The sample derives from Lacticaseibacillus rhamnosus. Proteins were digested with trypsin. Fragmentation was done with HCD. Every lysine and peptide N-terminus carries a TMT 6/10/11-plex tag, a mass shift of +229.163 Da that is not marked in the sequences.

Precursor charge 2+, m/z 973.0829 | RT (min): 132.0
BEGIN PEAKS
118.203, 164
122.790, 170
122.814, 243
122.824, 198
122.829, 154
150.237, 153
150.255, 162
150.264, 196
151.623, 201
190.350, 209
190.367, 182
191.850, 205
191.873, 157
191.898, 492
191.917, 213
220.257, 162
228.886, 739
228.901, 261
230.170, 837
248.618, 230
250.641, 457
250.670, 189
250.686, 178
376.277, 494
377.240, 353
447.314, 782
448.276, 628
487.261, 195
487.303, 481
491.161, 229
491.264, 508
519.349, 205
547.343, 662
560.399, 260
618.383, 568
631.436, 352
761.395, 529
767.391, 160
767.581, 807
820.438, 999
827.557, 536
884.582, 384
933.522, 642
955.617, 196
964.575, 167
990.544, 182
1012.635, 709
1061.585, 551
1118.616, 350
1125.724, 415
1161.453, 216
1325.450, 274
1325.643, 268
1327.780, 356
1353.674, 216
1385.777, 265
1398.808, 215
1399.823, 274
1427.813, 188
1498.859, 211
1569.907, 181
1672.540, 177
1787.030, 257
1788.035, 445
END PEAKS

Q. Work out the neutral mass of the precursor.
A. The calculation (m/z − 1.00728) × 2 returns 1944.151 Da.

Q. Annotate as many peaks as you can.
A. y1 +K (376.28) | y2 +A (447.31) | y3 +I (560.40) | y4 +A (631.44) | y6 +PV (827.56) | y7 +G (884.58) | y8 +A (955.62) | y9 +G (1012.64) | y10 +I (1125.72) | y12 +SD (1327.78) | y13 +A (1398.81) | b1 +F (377.24) | b2 +A (448.28) | b3 +V (547.34) | b4 +A (618.38) | b6 +SD (820.44) | b7 +I (933.52) | b8 +G (990.54) | b9 +A (1061.59) | b10 +G (1118.62) | b13 +PVA (1385.78) | b14 +I (1498.86) | b15 +A (1569.91) | a3 (519.35) | precursor-NH3++ (964.58) | tag ion (230.17) | y13 13C (1399.82)

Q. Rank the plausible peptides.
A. FAVASDIGAGPVAIAK
Probability: 0.99

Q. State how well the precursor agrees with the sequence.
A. A theoretical m/z of 973.0798 puts the error at +3.2 ppm.

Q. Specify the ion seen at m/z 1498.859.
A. mz=1498.859; ion=b14; description=the first 14 residues (FAVASDIGAGPVAI), charge 1+

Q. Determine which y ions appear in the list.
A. y1, y2, y3, y4, y6, y7, y8, y9, y10, y12 and y13.